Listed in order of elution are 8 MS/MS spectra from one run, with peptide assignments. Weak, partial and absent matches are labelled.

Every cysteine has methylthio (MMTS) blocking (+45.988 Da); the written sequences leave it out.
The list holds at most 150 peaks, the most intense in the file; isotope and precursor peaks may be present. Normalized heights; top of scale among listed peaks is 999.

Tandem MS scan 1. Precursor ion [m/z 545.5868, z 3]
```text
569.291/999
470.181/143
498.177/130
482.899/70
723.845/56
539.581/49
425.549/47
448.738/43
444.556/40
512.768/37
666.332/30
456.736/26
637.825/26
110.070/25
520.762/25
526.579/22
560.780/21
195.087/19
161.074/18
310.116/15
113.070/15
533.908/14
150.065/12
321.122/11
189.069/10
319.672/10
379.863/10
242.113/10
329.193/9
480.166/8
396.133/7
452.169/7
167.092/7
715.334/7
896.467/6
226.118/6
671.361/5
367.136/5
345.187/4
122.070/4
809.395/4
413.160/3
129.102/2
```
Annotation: 329.19 is y3+ +PGR; 896.47 is y9+; 448.74 is y9++; 512.77 is y11++ +GA; 569.29 is y12++ +P[Oxidation]; 637.83 is y13++ +H; 666.33 is y14++ +G; 444.56 is y14+++; 723.85 is y15++ +D; 482.90 is y15+++; 526.58 is y16+++ +M; 189.07 is b2+ +GM; 498.18 is b5+ +DGH; 319.67 is y6-NH3++; 560.78 is y12-NH3++; 715.33 is y15-NH3++; 480.17 is b5-H2O+; 161.07 is a2+; 470.18 is a5+; 539.58 is precursor-H2O+++; 167.09 is internal GH-CO; 195.09 is internal GH; 242.11 is internal P[Oxidation]GA; 310.12 is internal DGH; 110.07 is imm. H
Peptide candidates:
- GMDGHP[Oxidation]GAP[Oxidation]GAP[Oxidation]GRPGR [outside chance]
- GMDGHP[Oxidation]GAP[Oxidation]GAPGRP[Oxidation]GR [outside chance]
- GMDGHP[Oxidation]GAPGAP[Oxidation]GRP[Oxidation]GR [outside chance]

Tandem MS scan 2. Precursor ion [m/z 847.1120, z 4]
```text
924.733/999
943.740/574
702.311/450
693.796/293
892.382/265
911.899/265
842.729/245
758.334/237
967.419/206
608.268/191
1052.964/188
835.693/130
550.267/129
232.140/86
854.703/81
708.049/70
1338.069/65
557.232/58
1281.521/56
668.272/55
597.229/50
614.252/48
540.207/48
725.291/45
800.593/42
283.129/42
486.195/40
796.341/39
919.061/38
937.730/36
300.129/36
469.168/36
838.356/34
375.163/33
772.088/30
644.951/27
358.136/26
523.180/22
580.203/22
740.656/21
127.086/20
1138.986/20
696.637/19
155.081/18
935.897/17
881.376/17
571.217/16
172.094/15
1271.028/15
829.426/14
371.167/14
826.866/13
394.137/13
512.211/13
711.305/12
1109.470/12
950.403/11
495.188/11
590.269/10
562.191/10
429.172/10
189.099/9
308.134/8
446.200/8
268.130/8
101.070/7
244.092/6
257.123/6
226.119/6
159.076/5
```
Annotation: 232.14 is y2+ +GR; 550.27 is y11++; 758.33 is y15++; 826.87 is y16++ +H; 911.90 is y18++ +P[Oxidation]G; 608.27 is y18+++; 1052.96 is y21++ +PGQ; 702.31 is y21+++; 740.66 is y22+++ +D; 1138.99 is y23++ +G; 835.69 is y25+++ +PM; 854.70 is y26+++ +G; 1338.07 is y27++ +P[Oxidation]; 892.38 is y27+++; 924.73 is y28+++ +P; 943.74 is y29+++ +G; 967.42 is y30+++ +A; 772.09 is y32++++ +GQ; 800.59 is y33++++ +N; 358.14 is b4+; 486.20 is b5+ +Q; 557.23 is b6+ +A; 614.25 is b7+ +G; 711.31 is b8+ +P; 881.38 is b10+ +P[Oxidation]G; 1109.47 is b12+ +PM; 1281.52 is b14+ +GD; 935.90 is b20++; 469.17 is b5-NH3+; 540.21 is b6-NH3+; 597.23 is b7-NH3+; 159.08 is a2+; 127.09 is internal GP-CO; 155.08 is internal GP; 226.12 is internal AGP; 244.09 is internal EN; 257.12 is internal GQA; 268.13 is internal GPP[Oxidation]; 300.13 is internal NGQ; 308.13 is internal P[Oxidation]GH; 371.17 is internal NGQA; 429.17 is internal ENGQ; 571.22 is internal P[Oxidation]GPMGD; 590.27 is internal PGQP[Oxidation]GH; 101.07 is imm. Q
Peptide candidates:
- GENGQAGPP[Oxidation]GPMGDPGQP[Oxidation]GHP[Oxidation]GMDGRP[Oxidation]GAP[Oxidation]GQDGR [outside chance]
- GENGQAGPP[Oxidation]GPMGDPGQP[Oxidation]GHPGM[Oxidation]DGRP[Oxidation]GAP[Oxidation]GQDGR [outside chance]

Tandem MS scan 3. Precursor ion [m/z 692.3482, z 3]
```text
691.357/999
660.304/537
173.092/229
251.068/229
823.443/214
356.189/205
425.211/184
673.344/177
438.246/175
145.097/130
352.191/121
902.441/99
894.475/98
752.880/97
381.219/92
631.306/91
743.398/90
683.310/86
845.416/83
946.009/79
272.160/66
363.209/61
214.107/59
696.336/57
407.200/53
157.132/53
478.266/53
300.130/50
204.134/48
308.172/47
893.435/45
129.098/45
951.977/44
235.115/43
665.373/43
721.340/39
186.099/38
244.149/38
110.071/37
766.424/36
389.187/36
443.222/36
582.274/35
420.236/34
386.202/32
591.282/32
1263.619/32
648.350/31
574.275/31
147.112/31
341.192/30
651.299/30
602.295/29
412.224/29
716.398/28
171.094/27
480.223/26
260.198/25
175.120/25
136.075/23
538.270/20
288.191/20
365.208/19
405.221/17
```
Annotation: 147.11 is y1+ +K; 204.13 is y2+ +G; 341.19 is y3+ +H; 438.25 is y4+ +P; 665.37 is y6+ +NL; 766.42 is y7+ +T; 823.44 is y8+ +G; 412.22 is y8++; 894.48 is y9+ +A; 1263.62 is y13+; 696.34 is y14++ +Q; 752.88 is y15++ +L; 845.42 is y17++ +GQ; 902.44 is y18++ +N; 951.98 is y19++ +V; 173.09 is b2+ +TA; 272.16 is b3+ +V; 386.20 is b4+ +N; 443.22 is b5+ +G; 420.24 is y4-H2O+; 648.35 is y6-NH3+; 893.44 is y18-H2O++; 425.21 is b5-H2O+; 145.10 is a2+; 300.13 is internal NGQ; 405.22 is internal LPHG; 110.07 is imm. H
Peptide candidates:
- TAVNGQLQN[Ammonia-loss]GNTAGTNLPHGK [outside chance]
- TAVNGQLQNGN[Ammonia-loss]TAGTNLPHGK [outside chance]
- TAVNGQLQ[Ammonia-loss]NGNTAGTNLPHGK [outside chance]

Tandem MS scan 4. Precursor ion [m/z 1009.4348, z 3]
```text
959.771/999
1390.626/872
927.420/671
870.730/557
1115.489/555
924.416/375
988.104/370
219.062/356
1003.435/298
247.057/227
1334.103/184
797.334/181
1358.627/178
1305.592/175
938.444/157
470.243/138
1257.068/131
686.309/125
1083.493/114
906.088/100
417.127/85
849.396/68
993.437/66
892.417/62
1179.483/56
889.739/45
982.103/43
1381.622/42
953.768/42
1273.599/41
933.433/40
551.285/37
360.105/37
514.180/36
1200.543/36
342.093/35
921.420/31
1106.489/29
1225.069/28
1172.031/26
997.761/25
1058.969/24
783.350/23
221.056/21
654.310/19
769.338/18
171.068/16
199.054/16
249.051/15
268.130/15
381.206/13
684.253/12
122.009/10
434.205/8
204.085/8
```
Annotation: 470.24 is y9++; 686.31 is y13++; 783.35 is y15++ +GH; 924.42 is y18++ +GPQ; 1058.97 is y21++ +GPD; 1115.49 is y22++ +P[Oxidation]; 1172.03 is y23++ +L; 1200.54 is y24++ +G; 1257.07 is y25++ +P[Oxidation]; 1305.59 is y26++ +P; 1334.10 is y27++ +G; 889.74 is y27+++; 1390.63 is y28++ +P[Oxidation]; 927.42 is y28+++; 959.77 is y29+++ +P; 247.06 is b2+ +CP; 360.11 is b3+ +P[Oxidation]; 417.13 is b4+ +G; 514.18 is b5+ +P; 684.25 is b7+ +P[Oxidation]G; 797.33 is b8+ +L; 1179.48 is b12+; 654.31 is y13-CH4SO++; 892.42 is y18-CH4SO++; 1083.49 is y22-CH4SO++; 1106.49 is y22-H2O++; 1225.07 is y25-CH4SO++; 1273.60 is y26-CH4SO++; 1358.63 is y28-CH4SO++; 1381.62 is y28-H2O++; 342.09 is b3-H2O+; 122.01 is a1+; 219.06 is a2+; 769.34 is a8+; 988.10 is precursor-CH4SO+++; 1003.44 is precursor-H2O+++; 268.13 is internal PP[Oxidation]G; 551.29 is internal P[Oxidation]GPP[Oxidation]GL
Peptide candidates:
- CPP[Oxidation]GPP[Oxidation]GLP[Oxidation]GPDGPQGHP[Oxidation]GM[Oxidation]DGRP[Oxidation]GNP[Oxidation]GPR [outside chance]

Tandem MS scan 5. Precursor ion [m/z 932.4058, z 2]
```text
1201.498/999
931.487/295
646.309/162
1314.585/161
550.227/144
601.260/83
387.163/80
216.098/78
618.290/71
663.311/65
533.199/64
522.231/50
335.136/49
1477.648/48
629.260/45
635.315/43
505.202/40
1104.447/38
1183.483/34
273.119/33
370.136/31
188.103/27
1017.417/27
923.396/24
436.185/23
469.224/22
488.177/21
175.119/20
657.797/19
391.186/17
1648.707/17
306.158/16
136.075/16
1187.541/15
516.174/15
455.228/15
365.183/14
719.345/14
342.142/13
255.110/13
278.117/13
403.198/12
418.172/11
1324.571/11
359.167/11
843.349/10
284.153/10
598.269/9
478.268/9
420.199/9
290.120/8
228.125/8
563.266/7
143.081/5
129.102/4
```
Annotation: 175.12 is y1+ +R; 306.16 is y2+ +M; 469.22 is y3+ +Y; 598.27 is y4+ +Q[Deamidated]; 843.35 is y6+ +NM; 1017.42 is y8+ +SS; 1104.45 is y9+ +S; 1201.50 is y10+ +P; 1314.59 is y11+ +L; 657.80 is y11++; 1477.65 is y12+ +Y; 1648.71 is y14+ +GN; 216.10 is b2+ +NT; 273.12 is b3+ +G; 387.16 is b4+ +N; 550.23 is b5+ +Y; 663.31 is b6+ +L; 1183.48 is y10-H2O+; 255.11 is b3-H2O+; 370.14 is b4-NH3+; 533.20 is b5-NH3+; 188.10 is a2+; 359.17 is a4+; 522.23 is a5+; 635.32 is a6+; 923.40 is precursor-H2O++; 335.14 is internal GNY; 436.19 is internal TGNY; 136.08 is imm. Y
Peptide candidates:
- NTGNYLPSSSNMQ[Deamidated]YMR [uncertain]
- NTGNYLPSSSN[Deamidated]MQYMR [uncertain]

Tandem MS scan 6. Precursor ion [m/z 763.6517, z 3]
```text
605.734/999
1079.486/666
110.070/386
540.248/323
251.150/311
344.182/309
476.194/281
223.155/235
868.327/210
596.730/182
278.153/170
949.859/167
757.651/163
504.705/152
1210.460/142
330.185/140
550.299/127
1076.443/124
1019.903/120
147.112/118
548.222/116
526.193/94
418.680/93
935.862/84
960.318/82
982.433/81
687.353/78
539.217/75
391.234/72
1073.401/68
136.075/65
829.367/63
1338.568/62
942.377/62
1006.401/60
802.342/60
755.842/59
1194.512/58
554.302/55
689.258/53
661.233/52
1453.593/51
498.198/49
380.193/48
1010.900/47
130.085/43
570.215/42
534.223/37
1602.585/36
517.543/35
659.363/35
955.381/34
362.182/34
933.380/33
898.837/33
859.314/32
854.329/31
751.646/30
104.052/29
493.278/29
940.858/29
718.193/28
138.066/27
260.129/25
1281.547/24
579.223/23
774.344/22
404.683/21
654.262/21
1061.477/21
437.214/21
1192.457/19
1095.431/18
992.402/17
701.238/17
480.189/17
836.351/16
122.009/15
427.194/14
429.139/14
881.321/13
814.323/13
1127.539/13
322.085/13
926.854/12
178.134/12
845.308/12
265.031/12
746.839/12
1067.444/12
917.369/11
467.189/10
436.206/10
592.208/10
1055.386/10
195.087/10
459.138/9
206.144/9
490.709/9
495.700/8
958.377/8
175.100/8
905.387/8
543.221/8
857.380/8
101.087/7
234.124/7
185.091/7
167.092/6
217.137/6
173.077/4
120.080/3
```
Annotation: 147.11 is y1+ +K; 278.15 is y2+ +M; 391.23 is y3+ +L; 955.38 is y16++; 1019.90 is y17++ +E; 1076.44 is y18++ +L; 251.15 is b2+ +HL; 380.19 is b3+ +E; 534.22 is b5+ +N[Ammonia-loss]G; 949.86 is b16++; 1006.40 is b17++ +L; 130.09 is y1-NH3+; 1010.90 is y17-H2O++; 1067.44 is y18-H2O++; 362.18 is b3-H2O+; 940.86 is b16-H2O++; 223.16 is a2+; 757.65 is precursor-H2O+++; 104.05 is imm. M; 110.07 is imm. H
Peptide candidates:
- HLEN[Ammonia-loss]GRCDSEDPDWQSLMK [outside chance]
- HLENGRCDSEDPDWQ[Ammonia-loss]SLMK [outside chance]

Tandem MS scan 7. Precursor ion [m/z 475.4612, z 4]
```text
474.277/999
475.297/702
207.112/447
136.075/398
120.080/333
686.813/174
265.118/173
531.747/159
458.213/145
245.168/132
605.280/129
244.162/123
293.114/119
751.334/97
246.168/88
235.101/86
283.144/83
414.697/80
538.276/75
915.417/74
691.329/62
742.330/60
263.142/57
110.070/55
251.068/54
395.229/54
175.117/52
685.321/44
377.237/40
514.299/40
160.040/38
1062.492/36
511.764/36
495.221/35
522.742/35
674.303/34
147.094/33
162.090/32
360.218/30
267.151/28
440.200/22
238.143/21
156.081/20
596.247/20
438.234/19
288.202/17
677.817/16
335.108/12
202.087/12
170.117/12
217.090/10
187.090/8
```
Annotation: 175.12 is y1+ +R; 538.28 is y4+ +PEH; 691.33 is y5+ +H[Oxidation]; 414.70 is y6++ +H; 915.42 is y7+ +S; 458.21 is y7++; 1062.49 is y8+ +F; 531.75 is y8++; 605.28 is y9++ +F; 686.81 is y10++ +Y; 751.33 is y11++ +E; 674.30 is y5-NH3+; 522.74 is y8-H2O++; 742.33 is y11-H2O++; 207.11 is a2+; 265.12 is internal YE-CO; 293.11 is internal YE; 110.07 is imm. H; 120.08 is imm. F; 136.08 is imm. Y
Peptide candidates:
- SFYEYFFSHH[Oxidation]PEHR [favoured]
- SFYEYFFSHHP[Oxidation]EHR [outside chance]

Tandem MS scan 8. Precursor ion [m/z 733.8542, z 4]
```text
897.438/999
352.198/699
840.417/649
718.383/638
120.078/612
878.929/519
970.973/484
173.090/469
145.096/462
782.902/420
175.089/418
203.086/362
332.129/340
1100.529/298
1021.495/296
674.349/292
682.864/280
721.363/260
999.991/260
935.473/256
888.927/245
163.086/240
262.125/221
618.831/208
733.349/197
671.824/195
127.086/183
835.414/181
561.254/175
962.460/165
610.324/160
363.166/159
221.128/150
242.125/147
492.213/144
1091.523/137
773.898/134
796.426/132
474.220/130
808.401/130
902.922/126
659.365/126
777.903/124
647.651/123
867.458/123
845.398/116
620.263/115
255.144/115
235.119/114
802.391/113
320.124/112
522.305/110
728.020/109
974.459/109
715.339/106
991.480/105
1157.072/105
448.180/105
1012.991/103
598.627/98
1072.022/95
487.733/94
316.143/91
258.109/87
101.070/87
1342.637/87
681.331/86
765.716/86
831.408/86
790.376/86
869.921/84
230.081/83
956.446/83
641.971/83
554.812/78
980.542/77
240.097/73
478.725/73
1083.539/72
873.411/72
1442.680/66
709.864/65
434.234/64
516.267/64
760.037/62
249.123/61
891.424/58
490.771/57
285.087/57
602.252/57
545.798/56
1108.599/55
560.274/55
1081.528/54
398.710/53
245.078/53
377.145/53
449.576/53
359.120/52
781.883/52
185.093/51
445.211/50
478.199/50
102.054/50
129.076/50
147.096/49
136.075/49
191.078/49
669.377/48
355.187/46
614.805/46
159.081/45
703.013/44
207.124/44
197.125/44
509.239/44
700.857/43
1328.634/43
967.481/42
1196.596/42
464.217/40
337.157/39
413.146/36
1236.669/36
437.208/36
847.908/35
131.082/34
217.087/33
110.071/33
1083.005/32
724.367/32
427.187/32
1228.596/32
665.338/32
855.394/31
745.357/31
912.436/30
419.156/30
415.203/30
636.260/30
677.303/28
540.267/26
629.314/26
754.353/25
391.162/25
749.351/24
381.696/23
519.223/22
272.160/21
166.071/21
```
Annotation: 255.14 is y2+ +HV; 352.20 is y3+ +P; 522.31 is y5+ +GL; 659.37 is y6+ +H; 796.43 is y7+ +H; 398.71 is y7++; 867.46 is y8+ +A; 434.23 is y8++; 980.54 is y9+ +L; 490.77 is y9++; 1108.60 is y10+ +Q; 554.81 is y10++; 1236.67 is y11+ +Q; 618.83 is y11++; 682.86 is y12++ +Q; 718.38 is y13++ +A; 782.90 is y14++ +E; 840.42 is y15++ +D; 897.44 is y16++ +N; 598.63 is y16+++; 970.97 is y17++ +F; 647.65 is y17+++; 1021.50 is y18++ +T; 681.33 is y18+++; 1072.02 is y19++ +T; 1100.53 is y20++ +G; 1157.07 is y21++ +L; 173.09 is b2+ +TA; 363.17 is b3+ +W[Trp->Kynurenin]; 492.21 is b4+ +E; 620.26 is b5+ +Q; 790.38 is b7+ +LG; 891.42 is b8+ +T; 610.32 is y11-NH3++; 674.35 is y12-NH3++; 709.86 is y13-NH3++; 773.90 is y14-H2O++; 831.41 is y15-H2O++; 888.93 is y16-NH3++; 962.46 is y17-NH3++; 1012.99 is y18-NH3++; 1091.52 is y20-H2O++; 602.25 is b5-H2O+; 715.34 is b6-H2O+; 873.41 is b8-H2O+; 974.46 is b9-H2O+; 145.10 is a2+; 464.22 is a4+; 207.12 is internal PH-CO; 221.13 is internal TF-CO; 235.12 is internal PH; 240.10 is internal EQ-H2O; 245.08 is internal DE; 249.12 is internal TF; 258.11 is internal EQ; 272.16 is internal LGT; 320.12 is internal W[Trp->Kynurenin]E; 359.12 is internal NDE; 377.15 is internal FND; 391.16 is internal AW[Trp->Kynurenin]E; 448.18 is internal W[Trp->Kynurenin]EQ; 519.22 is internal AW[Trp->Kynurenin]EQ; 101.07 is imm. Q; 102.05 is imm. E; 110.07 is imm. H; 120.08 is imm. F
Peptide candidates:
- TAW[Trp->Kynurenin]EQLGTTFNDEAQQQLAHHGLPHV [probable]
Protein's organism: Heligmosomoides polygyrus

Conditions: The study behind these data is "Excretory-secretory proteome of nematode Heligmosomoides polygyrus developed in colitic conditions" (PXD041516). Species of origin: Heligmosomoides polygyrus bakeri. Experimental condition: material: excretory-secretory products; time: L4 stage (6 days post infection). Cleavage enzyme: trypsin. The mass spectrometer used for acquisition was LTQ Orbitrap Elite.